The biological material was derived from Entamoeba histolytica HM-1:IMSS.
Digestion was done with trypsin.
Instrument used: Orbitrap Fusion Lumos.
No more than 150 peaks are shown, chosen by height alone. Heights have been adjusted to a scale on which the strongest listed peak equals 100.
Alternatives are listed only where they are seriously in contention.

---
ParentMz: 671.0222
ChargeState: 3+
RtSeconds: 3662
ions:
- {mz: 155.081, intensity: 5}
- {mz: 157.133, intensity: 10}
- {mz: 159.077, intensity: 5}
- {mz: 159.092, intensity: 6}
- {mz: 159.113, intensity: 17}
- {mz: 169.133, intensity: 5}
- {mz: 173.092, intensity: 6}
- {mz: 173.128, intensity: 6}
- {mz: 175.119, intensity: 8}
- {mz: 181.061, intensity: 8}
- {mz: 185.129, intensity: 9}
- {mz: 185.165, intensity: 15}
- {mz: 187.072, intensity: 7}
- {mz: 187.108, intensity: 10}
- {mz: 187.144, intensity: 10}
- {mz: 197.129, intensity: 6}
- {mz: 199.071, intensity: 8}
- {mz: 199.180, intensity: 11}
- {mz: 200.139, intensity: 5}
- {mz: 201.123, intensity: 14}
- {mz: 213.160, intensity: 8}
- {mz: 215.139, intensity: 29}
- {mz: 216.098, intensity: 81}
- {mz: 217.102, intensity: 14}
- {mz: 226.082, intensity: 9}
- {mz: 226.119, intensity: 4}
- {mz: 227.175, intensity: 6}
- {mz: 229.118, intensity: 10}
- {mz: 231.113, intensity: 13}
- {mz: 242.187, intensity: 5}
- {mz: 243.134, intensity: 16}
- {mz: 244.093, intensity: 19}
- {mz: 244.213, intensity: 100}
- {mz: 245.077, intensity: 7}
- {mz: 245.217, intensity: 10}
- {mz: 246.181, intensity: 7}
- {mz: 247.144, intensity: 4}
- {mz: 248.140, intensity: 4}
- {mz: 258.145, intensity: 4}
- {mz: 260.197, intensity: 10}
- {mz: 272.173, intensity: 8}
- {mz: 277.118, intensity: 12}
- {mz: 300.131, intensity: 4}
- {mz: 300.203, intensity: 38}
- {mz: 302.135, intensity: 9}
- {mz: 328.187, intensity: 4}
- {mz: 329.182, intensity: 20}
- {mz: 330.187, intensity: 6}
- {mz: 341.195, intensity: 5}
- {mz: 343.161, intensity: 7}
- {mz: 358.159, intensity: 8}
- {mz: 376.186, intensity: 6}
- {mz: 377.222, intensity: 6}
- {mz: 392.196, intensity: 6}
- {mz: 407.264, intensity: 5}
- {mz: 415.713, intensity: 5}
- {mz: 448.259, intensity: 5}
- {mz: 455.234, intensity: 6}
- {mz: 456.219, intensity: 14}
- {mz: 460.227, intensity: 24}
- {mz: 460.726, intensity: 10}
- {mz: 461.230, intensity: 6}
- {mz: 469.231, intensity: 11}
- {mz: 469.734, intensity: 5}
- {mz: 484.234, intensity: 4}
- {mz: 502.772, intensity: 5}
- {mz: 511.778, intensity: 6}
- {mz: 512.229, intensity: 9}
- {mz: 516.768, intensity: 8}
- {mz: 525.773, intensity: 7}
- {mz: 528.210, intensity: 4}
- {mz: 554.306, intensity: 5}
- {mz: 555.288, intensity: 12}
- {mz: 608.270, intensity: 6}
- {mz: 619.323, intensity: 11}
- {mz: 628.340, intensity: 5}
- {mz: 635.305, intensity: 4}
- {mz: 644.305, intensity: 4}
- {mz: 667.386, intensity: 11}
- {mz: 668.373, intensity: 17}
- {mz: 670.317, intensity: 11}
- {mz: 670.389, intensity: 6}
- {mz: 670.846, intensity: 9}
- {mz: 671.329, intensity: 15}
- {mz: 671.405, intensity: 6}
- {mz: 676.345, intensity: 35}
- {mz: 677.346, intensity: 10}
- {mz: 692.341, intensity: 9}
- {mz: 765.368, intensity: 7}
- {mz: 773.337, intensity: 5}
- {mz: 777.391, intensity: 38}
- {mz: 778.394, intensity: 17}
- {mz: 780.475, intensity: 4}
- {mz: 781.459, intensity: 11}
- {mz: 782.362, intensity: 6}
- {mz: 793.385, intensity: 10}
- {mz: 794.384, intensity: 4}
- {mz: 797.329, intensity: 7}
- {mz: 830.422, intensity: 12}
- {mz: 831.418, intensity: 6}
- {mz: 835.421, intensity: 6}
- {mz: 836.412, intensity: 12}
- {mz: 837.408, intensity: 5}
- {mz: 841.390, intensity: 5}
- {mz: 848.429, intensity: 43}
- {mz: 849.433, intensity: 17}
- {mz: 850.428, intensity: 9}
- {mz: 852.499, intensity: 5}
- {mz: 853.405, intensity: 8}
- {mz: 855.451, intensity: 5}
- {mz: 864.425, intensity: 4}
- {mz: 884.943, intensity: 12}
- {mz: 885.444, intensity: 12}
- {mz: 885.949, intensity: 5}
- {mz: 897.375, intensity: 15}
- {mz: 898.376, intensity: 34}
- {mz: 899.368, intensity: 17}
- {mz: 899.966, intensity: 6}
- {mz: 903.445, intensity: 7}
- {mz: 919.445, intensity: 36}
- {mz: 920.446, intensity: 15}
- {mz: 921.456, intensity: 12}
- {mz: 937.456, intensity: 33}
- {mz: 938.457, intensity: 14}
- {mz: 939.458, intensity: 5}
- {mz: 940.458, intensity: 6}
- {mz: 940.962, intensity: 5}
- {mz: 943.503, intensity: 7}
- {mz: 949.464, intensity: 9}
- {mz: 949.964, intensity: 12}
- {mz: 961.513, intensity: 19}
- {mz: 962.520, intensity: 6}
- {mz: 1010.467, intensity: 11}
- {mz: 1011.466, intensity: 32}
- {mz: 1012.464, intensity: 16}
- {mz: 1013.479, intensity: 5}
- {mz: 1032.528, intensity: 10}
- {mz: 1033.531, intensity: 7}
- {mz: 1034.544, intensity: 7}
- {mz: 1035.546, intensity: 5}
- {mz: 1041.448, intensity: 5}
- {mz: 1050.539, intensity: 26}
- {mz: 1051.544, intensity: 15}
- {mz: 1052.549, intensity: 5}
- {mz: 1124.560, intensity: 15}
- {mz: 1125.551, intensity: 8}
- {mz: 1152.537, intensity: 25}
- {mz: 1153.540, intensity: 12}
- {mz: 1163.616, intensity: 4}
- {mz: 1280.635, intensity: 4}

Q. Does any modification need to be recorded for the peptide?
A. Yes, the peptide bears oxidation on M2.

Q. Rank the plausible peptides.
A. LM[Oxidation]NHPGVATILATGGNAMVK
Reliability: 0.99

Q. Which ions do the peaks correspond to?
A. 246.181 = y2; 377.222 = y3; 448.259 = y4; 619.323 = y6; 676.345 = y7; 777.391 = y8; 848.429 = y9; 961.513 = y10; 512.229 = b4; 765.368 = b7; 836.412 = b8; 937.456 = b9; 469.231 = b9++; 1050.539 = b10; 525.773 = b10++; 1163.616 = b11; 830.422 = y9-H2O; 415.713 = y9-H2O++; 943.503 = y10-H2O; 197.129 = b2-CH4SO; 919.445 = b9-H2O; 460.227 = b9-H2O++; 1032.528 = b10-H2O; 516.768 = b10-H2O++; 484.234 = a4; 216.098 = int. TGG; 300.131 = int. GGNA; 329.182 = int. GVAT; 217.102 = int. TGG M+1; 330.187 = int. GVAT M+1; 460.726 = b9-H2O++ M+1; 461.230 = b9-H2O++ M+2; 469.734 = b9++ M+1; 677.346 = y7 M+1; 778.394 = y8 M+1; 837.408 = b8 M+1; 849.433 = y9 M+1; 920.446 = b9-H2O M+1; 921.456 = b9-H2O M+2; 938.457 = b9 M+1; 939.458 = b9 M+2; 962.520 = y10 M+1; 1033.531 = b10-H2O M+1; 1051.544 = b10 M+1; 1052.549 = b10 M+2